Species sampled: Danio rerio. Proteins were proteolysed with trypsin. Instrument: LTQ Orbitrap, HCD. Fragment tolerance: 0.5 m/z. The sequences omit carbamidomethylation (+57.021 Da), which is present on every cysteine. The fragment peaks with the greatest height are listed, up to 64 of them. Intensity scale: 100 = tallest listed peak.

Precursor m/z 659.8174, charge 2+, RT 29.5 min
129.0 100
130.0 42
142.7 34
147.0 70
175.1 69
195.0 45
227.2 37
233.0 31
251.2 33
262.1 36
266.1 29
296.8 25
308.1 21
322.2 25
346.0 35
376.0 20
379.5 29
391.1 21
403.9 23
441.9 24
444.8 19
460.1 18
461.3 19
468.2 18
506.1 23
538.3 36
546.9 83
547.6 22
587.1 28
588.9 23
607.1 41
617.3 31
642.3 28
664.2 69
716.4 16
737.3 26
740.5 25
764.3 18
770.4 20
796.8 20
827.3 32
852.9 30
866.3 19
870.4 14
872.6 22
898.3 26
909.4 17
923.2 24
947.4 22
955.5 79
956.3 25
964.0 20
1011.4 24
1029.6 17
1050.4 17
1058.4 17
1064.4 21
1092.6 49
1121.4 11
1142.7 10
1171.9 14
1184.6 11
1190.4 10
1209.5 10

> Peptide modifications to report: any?
None.

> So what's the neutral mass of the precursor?
Mass (neutral) 1317.620 Da, computed as (m/z − 1.00728) × 2.

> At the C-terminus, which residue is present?
K, lysine.

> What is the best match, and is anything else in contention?
IIHGAGYTDEDK
Assignment confidence: 0.99
Not ruled out: -

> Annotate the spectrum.
ion	m/z
y1-H2O	129.0
y10 2+	546.9
y9	955.5
y1	147.0
y10	1092.6
y5	607.1
b2	227.2
y2	262.1
y7	827.3
y8	898.3
y9 M+1	956.3
y4	506.1
y3	391.1
y6	770.4

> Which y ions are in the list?
y1, y2, y3, y4, y5, y6, y7, y8, y9 and y10.

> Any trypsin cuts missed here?
No, none.

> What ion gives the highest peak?
Identity of m/z 129.0: y1-H2O - the last residue (K), charge 1+ after loss of water.

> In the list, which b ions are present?
b2.